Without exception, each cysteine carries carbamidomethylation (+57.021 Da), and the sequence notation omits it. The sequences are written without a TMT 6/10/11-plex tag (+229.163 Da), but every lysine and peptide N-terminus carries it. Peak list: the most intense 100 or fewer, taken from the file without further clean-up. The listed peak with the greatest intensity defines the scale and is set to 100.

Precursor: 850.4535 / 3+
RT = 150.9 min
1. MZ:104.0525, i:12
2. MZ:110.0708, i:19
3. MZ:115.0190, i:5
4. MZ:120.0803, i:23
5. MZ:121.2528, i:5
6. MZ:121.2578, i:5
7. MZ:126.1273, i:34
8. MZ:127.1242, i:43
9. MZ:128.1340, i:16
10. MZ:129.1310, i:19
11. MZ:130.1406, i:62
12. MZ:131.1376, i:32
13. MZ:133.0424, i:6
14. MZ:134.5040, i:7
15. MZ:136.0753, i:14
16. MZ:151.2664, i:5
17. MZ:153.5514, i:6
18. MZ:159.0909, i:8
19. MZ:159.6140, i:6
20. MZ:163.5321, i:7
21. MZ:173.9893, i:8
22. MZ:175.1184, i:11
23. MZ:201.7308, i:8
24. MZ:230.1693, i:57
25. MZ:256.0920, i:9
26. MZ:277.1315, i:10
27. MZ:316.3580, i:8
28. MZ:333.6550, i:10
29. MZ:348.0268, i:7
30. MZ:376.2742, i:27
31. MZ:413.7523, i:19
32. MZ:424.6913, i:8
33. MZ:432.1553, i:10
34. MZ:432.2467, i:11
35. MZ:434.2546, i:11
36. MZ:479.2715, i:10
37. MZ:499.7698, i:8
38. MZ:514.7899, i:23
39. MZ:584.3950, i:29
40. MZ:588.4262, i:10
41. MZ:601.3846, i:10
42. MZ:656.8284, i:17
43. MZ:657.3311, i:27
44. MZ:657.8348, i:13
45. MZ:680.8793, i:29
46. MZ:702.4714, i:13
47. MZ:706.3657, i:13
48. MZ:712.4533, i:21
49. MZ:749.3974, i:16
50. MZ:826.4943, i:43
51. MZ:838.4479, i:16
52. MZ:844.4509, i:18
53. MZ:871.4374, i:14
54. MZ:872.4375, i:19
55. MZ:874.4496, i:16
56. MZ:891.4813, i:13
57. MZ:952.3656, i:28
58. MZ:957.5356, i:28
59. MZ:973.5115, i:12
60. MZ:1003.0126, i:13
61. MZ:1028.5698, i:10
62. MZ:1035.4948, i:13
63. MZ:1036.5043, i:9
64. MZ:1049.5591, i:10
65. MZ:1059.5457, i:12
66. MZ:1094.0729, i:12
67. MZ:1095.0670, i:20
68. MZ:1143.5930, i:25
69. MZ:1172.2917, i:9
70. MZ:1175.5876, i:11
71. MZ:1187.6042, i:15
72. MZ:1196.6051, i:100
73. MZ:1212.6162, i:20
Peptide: MALEAEVSELRAELSSLQTSR
Estimated probability: 90%
Other possibilities: none found
Modifications: only the fixed ones; Formula: C104[13C]4H186N29[15N]O38S; Theoretical neutral mass: 2548.3370 Da; Share of listed intensity explained: 36%; Bond coverage: 9 of 20; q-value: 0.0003; Species: Felis catus
Ions assigned:
tag reporter	130.1406
whole tag	230.1693
tag reporter	127.1242
tag reporter	126.1273
tag reporter	131.1376
y12²⁺	680.8793
y20²⁺	1095.0670
tag reporter	129.1310
precursor-H2O³⁺	844.4509
b6	874.4496
tag reporter	128.1340
y15²⁺	838.4479
y8	891.4813
y18²⁺	1003.0126
M immonium	104.0525
b7	973.5115
b18²⁺	1094.0729
y19²⁺	1059.5457
y1	175.1184
b2	432.2467

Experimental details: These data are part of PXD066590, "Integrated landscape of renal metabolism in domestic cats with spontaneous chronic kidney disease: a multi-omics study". The sample was prepared from Felis catus. Digestion was done with trypsin. Mass spectrometer: Orbitrap Fusion Lumos.